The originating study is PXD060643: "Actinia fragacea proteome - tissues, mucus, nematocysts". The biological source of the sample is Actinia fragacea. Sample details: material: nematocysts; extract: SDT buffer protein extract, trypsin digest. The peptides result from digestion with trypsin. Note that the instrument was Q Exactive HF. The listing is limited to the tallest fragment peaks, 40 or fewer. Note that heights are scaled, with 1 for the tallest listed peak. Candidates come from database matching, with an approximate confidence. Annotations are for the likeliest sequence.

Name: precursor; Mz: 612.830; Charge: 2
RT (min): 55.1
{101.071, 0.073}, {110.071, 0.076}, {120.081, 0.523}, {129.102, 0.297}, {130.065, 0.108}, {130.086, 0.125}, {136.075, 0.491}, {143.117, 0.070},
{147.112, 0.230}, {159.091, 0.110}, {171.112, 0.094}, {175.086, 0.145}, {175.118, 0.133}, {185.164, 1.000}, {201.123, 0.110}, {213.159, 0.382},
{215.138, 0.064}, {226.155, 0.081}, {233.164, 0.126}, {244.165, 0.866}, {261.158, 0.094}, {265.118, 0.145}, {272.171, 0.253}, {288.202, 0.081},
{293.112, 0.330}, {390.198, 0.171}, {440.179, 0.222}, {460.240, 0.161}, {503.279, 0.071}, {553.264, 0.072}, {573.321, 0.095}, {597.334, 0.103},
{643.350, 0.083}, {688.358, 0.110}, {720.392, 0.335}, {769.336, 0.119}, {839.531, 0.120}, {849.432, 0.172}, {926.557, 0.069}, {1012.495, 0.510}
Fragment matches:
| m/z | ion |
|---|---|
| 120.08 | Imm-F |
| 129.10 | y1-H2O |
| 130.09 | y1-NH3 |
| 136.08 | Imm-Y |
| 147.11 | y1 |
| 185.16 | a2 |
| 213.16 | b2 |
| 215.14 | int. IT |
| 226.16 | y2-H2O |
| 233.16 | int. FI-CO |
| 244.17 | y2 |
| 261.16 | int. FI |
| 265.12 | int. YE-CO |
| 293.11 | int. YE |
| 390.20 | int. EFI |
| 440.18 | int. YEF |
| 460.24 | y4 |
| 553.26 | int. IYEF |
| 573.32 | y5 |
| 720.39 | y6 |
| 849.43 | y7 |
| 1012.50 | y8 |
ID: VIYEFITDPK, 99%
Modifications: none
Monoisotopic mass: 1223.6438 Da
Neutral mass: 1223.645 Da